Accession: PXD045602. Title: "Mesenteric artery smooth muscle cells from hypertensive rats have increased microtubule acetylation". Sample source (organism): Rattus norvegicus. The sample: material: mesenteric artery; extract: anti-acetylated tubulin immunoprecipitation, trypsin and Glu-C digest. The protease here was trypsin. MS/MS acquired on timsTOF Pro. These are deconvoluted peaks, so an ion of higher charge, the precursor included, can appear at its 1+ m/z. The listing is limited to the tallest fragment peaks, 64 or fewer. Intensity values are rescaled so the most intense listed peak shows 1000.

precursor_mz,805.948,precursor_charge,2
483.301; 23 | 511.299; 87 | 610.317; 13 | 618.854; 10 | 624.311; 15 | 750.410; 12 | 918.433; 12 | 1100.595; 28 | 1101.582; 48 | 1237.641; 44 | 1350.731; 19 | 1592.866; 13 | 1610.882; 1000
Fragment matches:
y(11)+	1100.595
y(12)+	1237.641
y(13)+	1350.731
b(4)+	511.299
y(12)-H2O++	610.317
parent+	1610.882
Top candidate: IFLHPGESVIQVSGK
Certainty: possible, 60%
Alternatives: -
Precursor neutral mass: 1609.881 Da